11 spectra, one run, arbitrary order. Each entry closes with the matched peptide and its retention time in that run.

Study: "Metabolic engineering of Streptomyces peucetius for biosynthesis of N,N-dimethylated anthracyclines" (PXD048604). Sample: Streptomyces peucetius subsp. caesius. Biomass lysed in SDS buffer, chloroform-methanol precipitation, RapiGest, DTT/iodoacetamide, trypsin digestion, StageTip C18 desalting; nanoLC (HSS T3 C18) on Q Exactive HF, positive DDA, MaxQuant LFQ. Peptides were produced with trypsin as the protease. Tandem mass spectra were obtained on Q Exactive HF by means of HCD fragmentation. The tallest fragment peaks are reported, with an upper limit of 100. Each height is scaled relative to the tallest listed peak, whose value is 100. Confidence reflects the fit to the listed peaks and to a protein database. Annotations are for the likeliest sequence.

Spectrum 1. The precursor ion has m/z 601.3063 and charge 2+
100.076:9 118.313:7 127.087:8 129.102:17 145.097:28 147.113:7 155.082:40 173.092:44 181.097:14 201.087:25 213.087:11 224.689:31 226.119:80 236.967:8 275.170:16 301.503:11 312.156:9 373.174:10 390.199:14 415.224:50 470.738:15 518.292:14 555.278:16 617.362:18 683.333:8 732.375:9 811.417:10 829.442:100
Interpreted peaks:
147.113	y1 +K
275.170	y3 +AG
390.199	y4 +D
518.292	y5 +K
617.362	y6 +V
829.442	y8 +PD
415.224	y8²⁺
173.092	b2 +AT
373.174	b4 +AE
129.102	y1-H2O
470.738	y9-H2O²⁺
155.082	b2-H2O
226.119	b3-H2O
145.097	a2
201.087	int(AE)
213.087	int(PD)
312.156	int(PDV)
555.278	int(PDVKD)
Likeliest peptide: ATAEPDVKDAGK (0.99)
tR = 18.0 min

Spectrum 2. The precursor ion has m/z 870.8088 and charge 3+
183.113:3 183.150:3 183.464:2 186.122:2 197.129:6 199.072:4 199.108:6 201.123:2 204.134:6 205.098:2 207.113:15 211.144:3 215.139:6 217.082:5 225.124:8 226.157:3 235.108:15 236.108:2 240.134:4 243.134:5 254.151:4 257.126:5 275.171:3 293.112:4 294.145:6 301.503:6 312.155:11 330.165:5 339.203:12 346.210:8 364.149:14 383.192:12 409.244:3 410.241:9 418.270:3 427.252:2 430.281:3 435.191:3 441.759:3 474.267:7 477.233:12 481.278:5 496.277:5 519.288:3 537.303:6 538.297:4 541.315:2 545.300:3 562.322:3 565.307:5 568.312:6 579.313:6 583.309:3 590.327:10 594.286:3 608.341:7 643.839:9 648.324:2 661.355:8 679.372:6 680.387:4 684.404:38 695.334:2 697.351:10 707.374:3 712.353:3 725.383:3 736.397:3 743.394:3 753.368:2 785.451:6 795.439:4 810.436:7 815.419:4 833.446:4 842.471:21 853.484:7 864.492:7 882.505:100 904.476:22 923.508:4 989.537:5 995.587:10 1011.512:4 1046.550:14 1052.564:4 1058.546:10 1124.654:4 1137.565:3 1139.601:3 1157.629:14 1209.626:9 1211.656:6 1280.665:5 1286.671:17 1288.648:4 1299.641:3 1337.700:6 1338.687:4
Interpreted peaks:
204.134	y2 +GK
275.171	y3 +A
346.210	y4 +A
474.267	y5 +Q
684.404	y7 +PL
785.451	y8 +T
882.505	y9 +P
441.759	y9²⁺
995.587	y10 +I
1211.656	y12 +SE
235.108	b2 +AY
364.149	b3 +E
477.233	b4 +L
590.327	b5 +L
833.446	b7 +KD
904.476	b8 +A
1058.546	b10 +PG
1157.629	b11 +V
579.313	b11²⁺
1286.671	b12 +E
643.839	b12²⁺
186.122	y2-H2O
864.492	y9-H2O
815.419	b7-H2O
1139.601	b11-H2O
207.113	a2
562.322	a5
183.113	int(LS-H2O)
183.150	int(IP-CO)
199.072	int(SE-H2O)
199.108	int(PT)
201.123	int(LS)
211.144	int(IP)
215.139	int(EL-CO)
217.082	int(SE)
225.124	int(EL-H2O)
243.134	int(EL)
254.151	int(PGV)
293.112	int(YE)
312.155	int(ELS-H2O)
330.165	int(ELS)
339.203	int(PLQ)
383.192	int(PGVE)
409.244	int(IPTP)
410.241	int(PLQA)
481.278	int(PLQAA)
496.277	int(PGVEL)
537.303	int(PTPLQ)
538.297	int(PLQAAG)
583.309	int(PGVELS)
608.341	int(PTPLQA)
236.108	b2 13C
Likeliest peptide: AYELLKDAPGVELSEIPTPLQAAGK (0.99)
Probable second peptide in the scan: AGQFGAYGFPSLDAALR (2+), giving b3 257.126, y5 545.300, y8 842.471, y9 989.537, y11 1209.626, y12 1280.665
tR = 61.8 min

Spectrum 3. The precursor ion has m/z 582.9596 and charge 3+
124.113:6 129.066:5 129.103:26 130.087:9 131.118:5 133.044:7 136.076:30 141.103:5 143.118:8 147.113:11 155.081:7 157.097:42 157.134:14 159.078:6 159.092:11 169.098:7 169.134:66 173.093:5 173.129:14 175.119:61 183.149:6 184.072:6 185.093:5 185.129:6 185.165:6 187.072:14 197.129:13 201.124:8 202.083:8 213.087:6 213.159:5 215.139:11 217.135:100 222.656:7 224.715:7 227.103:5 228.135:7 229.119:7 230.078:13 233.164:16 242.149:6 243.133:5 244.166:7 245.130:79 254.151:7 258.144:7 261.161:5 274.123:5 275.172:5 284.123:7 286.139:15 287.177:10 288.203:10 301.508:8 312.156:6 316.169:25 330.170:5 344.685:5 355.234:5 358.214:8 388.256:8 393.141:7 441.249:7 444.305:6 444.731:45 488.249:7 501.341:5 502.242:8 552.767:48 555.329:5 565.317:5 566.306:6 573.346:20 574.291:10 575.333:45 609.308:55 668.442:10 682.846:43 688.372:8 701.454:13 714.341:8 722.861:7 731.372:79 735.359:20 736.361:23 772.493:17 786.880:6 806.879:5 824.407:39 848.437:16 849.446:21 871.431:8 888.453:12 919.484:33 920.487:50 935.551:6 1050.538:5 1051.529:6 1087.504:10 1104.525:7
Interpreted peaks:
175.119	y1 +R
444.305	y3 +LR
222.656	y3²⁺
573.346	y4 +E
287.177	y4²⁺
688.372	y5 +D
344.685	y5²⁺
888.453	y7 +AE
444.731	y7²⁺
502.242	y8²⁺ +D
1104.525	y9 +T
552.767	y9²⁺
609.308	y10²⁺ +I
682.846	y11²⁺ +F
731.372	y12²⁺ +P
824.407	y14²⁺ +GE
157.097	b2 +VG
286.139	b3 +E
786.880	b14²⁺
555.329	y4-H2O
871.431	y7-NH3
1087.504	y9-NH3
722.861	y12-NH3²⁺
129.103	a2
258.144	a3
284.123	int(GEP)
358.214	int(PFI)
574.291	int(PFITD)
Likeliest peptide: VGEPFITDAEDELRR (0.99)
Probable second peptide in the scan: LMALC[+57.0215]PGFVR (2+), giving b2 245.130, b3 316.169, y5 575.333, y6 735.359, y8 919.484
tR = 50.4 min

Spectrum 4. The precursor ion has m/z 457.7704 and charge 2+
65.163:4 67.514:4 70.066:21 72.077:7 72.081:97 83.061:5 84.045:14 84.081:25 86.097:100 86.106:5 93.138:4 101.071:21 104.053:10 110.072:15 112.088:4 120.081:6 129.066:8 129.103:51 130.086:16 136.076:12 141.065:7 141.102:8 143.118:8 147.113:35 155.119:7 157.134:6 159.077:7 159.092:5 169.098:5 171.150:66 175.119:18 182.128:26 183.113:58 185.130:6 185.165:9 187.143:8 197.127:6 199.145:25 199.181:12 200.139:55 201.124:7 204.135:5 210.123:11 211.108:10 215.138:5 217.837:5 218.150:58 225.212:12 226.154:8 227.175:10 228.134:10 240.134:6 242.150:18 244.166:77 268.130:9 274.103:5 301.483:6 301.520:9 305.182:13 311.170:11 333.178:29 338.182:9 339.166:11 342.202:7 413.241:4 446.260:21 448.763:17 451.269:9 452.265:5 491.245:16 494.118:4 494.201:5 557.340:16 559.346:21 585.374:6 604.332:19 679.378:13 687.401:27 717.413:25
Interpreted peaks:
147.113	y1 +K
218.150	y2 +A
333.178	y3 +D
446.260	y4 +L
559.346	y5 +L
687.401	y7 +GA
228.134	b2 +QV
129.103	y1-H2O
130.086	y1-NH3
201.124	y2-NH3
210.123	b2-H2O
211.108	b2-NH3
268.130	b3-NH3
338.182	b4-H2O
339.166	b4-NH3
451.269	b5-H2O
679.378	b7-H2O
101.071	a1
200.139	a2
448.763	precursor-H2O²⁺
129.066	int(GA)
157.134	int(AL-CO)
185.130	int(AL)
199.181	int(LL-CO)
227.175	int(LL)
242.150	int(GAL)
342.202	int(LLD)
413.241	int(ALLD)
72.081	immonium V
84.045	immonium Q-NH3
84.081	immonium K-NH3
86.097	immonium L/I
Likeliest peptide: QVGALLDAK (0.99)
tR = 33.1 min

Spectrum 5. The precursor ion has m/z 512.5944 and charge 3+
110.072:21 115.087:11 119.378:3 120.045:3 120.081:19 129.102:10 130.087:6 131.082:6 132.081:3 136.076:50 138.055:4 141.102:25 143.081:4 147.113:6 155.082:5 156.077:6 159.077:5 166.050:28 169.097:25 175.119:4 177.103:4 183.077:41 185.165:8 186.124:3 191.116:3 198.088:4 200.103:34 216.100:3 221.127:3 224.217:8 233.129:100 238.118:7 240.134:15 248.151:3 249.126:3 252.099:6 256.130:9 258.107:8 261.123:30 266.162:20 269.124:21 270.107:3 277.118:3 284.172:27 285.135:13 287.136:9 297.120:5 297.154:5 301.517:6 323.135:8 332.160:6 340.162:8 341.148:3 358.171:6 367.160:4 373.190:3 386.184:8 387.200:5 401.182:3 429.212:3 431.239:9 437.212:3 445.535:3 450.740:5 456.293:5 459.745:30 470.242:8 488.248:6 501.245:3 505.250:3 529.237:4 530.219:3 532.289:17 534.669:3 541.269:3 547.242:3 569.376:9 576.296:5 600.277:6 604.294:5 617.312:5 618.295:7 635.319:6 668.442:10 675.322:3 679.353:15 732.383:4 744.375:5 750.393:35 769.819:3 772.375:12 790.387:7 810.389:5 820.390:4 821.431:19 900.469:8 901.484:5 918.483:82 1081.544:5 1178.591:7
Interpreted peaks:
147.113	y1 +K
284.172	y2 +H
431.239	y3 +F
532.289	y4 +T
679.353	y5 +F
750.393	y6 +A
821.431	y7 +A
918.483	y8 +P
459.745	y8²⁺
1081.544	y9 +Y
541.269	y9²⁺
1178.591	y10 +P
200.103	b2 +AQ
287.136	b3 +S
358.171	b4 +A
618.295	b6 +PY
129.102	y1-H2O
130.087	y1-NH3
266.162	y2-H2O
732.383	y6-H2O
900.469	y8-H2O
450.740	y8-H2O²⁺
183.077	b2-NH3
269.124	b3-H2O
270.107	b3-NH3
340.162	b4-H2O
341.148	b4-NH3
437.212	b5-H2O
600.277	b6-H2O
115.087	int(AA-CO)
131.082	int(SA-CO)
141.102	int(AP-CO)
143.081	int(AA)
159.077	int(SA)
169.097	int(AP)
198.088	int(QS-H2O)
216.100	int(QS)
233.129	int(PY-CO)
238.118	int(SAP-H2O)
240.134	int(PAA)
256.130	int(SAP)
261.123	int(PY)
285.135	int(FH)
332.160	int(APY)
386.184	int(TFH)
387.200	int(PAAF)
429.212	int(APYP)
488.248	int(PAAFT)
635.319	int(PAAFTF)
110.072	immonium H
120.081	immonium F
136.076	immonium Y
Likeliest peptide: AQSAPYPAAFTFHK (0.99)
tR = 41.5 min

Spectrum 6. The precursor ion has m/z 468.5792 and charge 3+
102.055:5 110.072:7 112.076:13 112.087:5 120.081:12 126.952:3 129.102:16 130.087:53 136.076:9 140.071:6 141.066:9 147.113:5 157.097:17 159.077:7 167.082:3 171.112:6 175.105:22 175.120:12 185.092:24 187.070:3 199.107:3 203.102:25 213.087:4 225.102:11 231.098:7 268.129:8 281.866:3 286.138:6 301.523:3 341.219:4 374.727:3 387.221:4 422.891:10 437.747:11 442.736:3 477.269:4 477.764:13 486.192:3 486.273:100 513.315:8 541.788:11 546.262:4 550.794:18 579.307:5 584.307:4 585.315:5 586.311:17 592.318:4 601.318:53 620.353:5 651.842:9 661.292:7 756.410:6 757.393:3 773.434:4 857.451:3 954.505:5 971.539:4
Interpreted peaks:
175.120	y1 +R
773.434	y7
387.221	y7²⁺
437.747	y8²⁺ +T
971.539	y9 +P
486.273	y9²⁺
550.794	y10²⁺ +E
601.318	y11²⁺ +T
651.842	y12²⁺ +T
203.102	b2 +TT
586.311	y5-NH3
756.410	y7-NH3
857.451	y8-NH3
954.505	y9-NH3
477.269	y9-H2O²⁺
477.764	y9-NH3²⁺
541.788	y10-H2O²⁺
592.318	y11-H2O²⁺
185.092	b2-H2O
286.138	b3-H2O
175.105	a2
141.066	int(TG-H2O)
159.077	int(TG)
171.112	int(GI)
199.107	int(PT)
213.087	int(TE-H2O)
231.098	int(TE)
102.055	immonium E
112.087	immonium R-NH3
Likeliest peptide: TTTEPTGISANRR (0.99)
tR = 19.9 min

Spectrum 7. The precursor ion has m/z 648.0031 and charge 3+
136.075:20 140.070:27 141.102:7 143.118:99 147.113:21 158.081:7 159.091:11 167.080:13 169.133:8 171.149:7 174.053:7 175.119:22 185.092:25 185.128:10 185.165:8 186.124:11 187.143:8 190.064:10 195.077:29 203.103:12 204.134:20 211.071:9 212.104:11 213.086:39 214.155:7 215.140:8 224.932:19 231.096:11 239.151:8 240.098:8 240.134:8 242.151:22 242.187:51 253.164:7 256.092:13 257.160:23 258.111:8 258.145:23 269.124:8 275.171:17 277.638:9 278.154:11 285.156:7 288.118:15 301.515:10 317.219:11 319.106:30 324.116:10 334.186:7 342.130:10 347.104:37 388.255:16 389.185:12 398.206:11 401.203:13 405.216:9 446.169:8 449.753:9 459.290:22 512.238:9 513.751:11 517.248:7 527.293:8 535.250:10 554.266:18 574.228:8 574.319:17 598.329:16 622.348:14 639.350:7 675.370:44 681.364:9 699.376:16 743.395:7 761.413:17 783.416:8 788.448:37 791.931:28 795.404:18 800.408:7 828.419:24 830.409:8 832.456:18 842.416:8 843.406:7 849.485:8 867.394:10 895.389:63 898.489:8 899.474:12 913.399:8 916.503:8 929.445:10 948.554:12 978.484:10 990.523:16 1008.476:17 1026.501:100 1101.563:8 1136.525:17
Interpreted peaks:
147.113	y1 +K
275.171	y2 +Q
388.255	y3 +L
459.290	y4 +A
574.319	y5 +D
675.370	y6 +T
788.448	y7 +L
916.503	y8 +Q
743.395	y14²⁺
791.931	y15²⁺ +P
231.096	b2 +ET
913.399	b9
513.751	b10²⁺ +I
257.160	y2-H2O
258.145	y2-NH3
898.489	y8-H2O
899.474	y8-NH3
449.753	y8-H2O²⁺
783.416	y15-NH3²⁺
213.086	b2-H2O
342.130	b3-H2O
895.389	b9-H2O
1008.476	b10-H2O
1136.525	b11-H2O
203.103	a2
288.118	int(TDA)
401.203	int(LTDA)
554.266	int(PGRGGE)
Likeliest peptide: ETEPGRGGEIQLTDALQK (0.99)
tR = 38.6 min

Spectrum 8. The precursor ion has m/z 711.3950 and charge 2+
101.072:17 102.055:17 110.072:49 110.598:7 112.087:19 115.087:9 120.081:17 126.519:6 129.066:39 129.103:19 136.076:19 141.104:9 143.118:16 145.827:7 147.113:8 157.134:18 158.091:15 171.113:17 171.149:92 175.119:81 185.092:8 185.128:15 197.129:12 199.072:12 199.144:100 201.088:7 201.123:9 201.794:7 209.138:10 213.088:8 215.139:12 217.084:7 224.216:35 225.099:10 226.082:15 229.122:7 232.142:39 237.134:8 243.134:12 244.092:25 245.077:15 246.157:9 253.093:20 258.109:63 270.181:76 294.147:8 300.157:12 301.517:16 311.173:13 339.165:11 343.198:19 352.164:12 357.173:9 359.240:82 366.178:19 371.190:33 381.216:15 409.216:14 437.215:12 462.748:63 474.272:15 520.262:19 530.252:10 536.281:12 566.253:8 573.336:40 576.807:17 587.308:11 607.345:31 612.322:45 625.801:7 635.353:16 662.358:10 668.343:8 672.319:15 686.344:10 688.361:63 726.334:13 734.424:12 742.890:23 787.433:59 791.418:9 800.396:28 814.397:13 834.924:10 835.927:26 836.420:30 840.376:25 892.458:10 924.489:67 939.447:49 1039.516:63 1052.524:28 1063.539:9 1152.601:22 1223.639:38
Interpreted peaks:
175.119	y1 +R
246.157	y2 +A
359.240	y3 +I
474.272	y4 +D
573.336	y5 +V
688.361	y6 +D
787.433	y7 +V
924.489	y8 +H
462.748	y8²⁺
1039.516	y9 +D
520.262	y9²⁺
1152.601	y10 +L
576.807	y10²⁺
1223.639	y11 +A
612.322	y11²⁺
199.144	b2 +VV
270.181	b3 +A
635.353	b6 +LDH
734.424	b7 +V
1063.539	b10 +DVD
158.091	y1-NH3
171.149	a2
143.118	int(VA-CO)
157.134	int(AL-CO)
171.113	int(VA)
185.128	int(AL)
209.138	int(HV-CO)
225.099	int(DH-CO)
237.134	int(HV)
253.093	int(DH)
300.157	int(ALD)
352.164	int(DHV)
366.178	int(LDH)
437.215	int(ALDH)
110.072	immonium H
112.087	immonium R-NH3
Likeliest peptide: VVALDHVDVDIAR (0.99)
tR = 42.8 min

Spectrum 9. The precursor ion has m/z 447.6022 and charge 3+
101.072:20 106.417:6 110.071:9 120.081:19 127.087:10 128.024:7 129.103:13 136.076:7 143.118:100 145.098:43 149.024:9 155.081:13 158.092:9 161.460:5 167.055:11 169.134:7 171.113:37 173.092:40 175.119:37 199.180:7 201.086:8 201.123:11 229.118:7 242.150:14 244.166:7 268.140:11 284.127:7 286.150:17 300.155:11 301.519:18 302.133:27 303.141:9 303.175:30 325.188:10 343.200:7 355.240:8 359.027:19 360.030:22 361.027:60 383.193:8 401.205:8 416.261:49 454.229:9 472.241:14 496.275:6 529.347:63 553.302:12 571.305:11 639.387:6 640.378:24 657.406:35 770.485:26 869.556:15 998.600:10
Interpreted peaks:
175.119	y1 +R
303.175	y2 +Q
416.261	y3 +I
529.347	y4 +L
657.406	y5 +Q
770.485	y6 +L
869.556	y7 +V
998.600	y8 +E
171.113	b2 +AV
343.200	b4 +TA
472.241	b5 +E
571.305	b6 +V
158.092	y1-NH3
286.150	y2-NH3
640.378	y5-NH3
325.188	b4-H2O
454.229	b5-H2O
553.302	b6-H2O
143.118	a2
244.166	a3
145.098	int(TA-CO)
155.081	int(TA-H2O)
173.092	int(TA)
201.086	int(AE)
201.123	int(VT)
229.118	int(EV)
242.150	int(LQ)
284.127	int(TAE-H2O)
300.155	int(AEV)
302.133	int(TAE)
401.205	int(VTAE)
101.072	immonium Q
Likeliest peptide: AVTAEVLQLIQR (0.98)
tR = 58.1 min

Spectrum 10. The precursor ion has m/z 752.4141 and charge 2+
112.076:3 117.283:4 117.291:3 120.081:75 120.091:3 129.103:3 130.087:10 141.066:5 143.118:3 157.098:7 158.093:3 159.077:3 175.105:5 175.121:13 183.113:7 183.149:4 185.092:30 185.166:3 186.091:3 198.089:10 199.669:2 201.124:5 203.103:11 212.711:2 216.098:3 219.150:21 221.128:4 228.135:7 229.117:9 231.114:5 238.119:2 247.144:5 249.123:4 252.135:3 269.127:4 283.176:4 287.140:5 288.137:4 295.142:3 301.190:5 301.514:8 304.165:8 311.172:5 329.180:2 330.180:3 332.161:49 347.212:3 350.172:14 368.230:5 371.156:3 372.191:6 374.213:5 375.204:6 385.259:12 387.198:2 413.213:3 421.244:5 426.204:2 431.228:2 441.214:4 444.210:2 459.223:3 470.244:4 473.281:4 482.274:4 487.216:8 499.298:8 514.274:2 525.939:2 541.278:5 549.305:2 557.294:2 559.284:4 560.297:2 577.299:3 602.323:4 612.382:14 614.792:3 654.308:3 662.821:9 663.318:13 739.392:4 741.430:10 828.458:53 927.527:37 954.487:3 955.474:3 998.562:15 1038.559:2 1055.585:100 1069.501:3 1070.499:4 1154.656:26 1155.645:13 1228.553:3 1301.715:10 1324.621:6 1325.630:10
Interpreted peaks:
175.121	y1 +R
385.259	y3 +PL
499.298	y4 +N
612.382	y5 +I
741.430	y6 +E
828.458	y7 +S
927.527	y8 +V
998.562	y9 +A
1055.585	y10 +G
1154.656	y11 +V
1301.715	y12 +F
203.103	b2 +TT
350.172	b3 +F
577.299	b6 +VGA
158.093	y1-NH3
368.230	y3-NH3
482.274	y4-NH3
1038.559	y10-NH3
185.092	b2-H2O
332.161	b3-H2O
431.228	b4-H2O
559.284	b6-H2O
175.105	a2
549.305	a6
129.103	int(VG-CO)
157.098	int(VG)
219.150	int(FV-CO)
221.128	int(TF-CO)
228.135	int(IN)
231.114	int(TF-H2O)
247.144	int(FV)
249.123	int(TF)
304.165	int(FVG)
375.204	int(FVGA)
444.210	int(SEIN)
120.081	immonium F
Likeliest peptide: TTFVGAVSEINPLR (0.99)
tR = 57.5 min

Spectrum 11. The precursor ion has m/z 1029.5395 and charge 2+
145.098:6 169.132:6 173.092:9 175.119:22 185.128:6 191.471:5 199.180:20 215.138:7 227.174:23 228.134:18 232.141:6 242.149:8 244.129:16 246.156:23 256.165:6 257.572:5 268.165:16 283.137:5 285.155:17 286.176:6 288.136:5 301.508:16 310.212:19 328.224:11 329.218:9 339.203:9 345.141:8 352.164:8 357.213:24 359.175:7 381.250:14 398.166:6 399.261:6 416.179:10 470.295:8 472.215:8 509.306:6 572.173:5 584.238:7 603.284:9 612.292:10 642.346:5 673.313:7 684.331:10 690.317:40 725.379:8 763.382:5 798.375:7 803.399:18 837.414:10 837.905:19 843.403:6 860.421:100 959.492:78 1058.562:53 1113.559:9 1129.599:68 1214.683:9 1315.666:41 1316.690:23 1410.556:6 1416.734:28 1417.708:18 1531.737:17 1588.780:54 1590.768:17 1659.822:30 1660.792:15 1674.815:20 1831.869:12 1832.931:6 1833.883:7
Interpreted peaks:
175.119	y1 +R
246.156	y2 +A
603.284	y5 +NNE
690.317	y6 +S
803.399	y7 +L
860.421	y8 +G
959.492	y9 +V
1058.562	y10 +V
1129.599	y11 +A
1315.666	y12 +W
1416.734	y13 +T
1531.737	y14 +D
1588.780	y15 +G
1659.822	y16 +A
1831.869	y18 +TA
227.174	b2 +IL
328.224	b3 +T
399.261	b4 +A
470.295	b5 +A
642.346	b7 +GD
472.215	y4-NH3
843.403	y8-NH3
310.212	b3-H2O
381.250	b4-H2O
509.306	b6-H2O
725.379	b8-H2O
199.180	a2
145.098	int(TA-CO)
173.092	int(TA)
215.138	int(LT)
244.129	int(TAA)
256.165	int(VVG)
268.165	int(LTA-H2O)
286.176	int(LTA)
288.136	int(TW)
345.141	int(AGDT)
357.213	int(LTAA)
359.175	int(TWA)
Likeliest peptide: ILTAAGDTWAVVGLSNNEAR (0.99)
tR = 55.6 min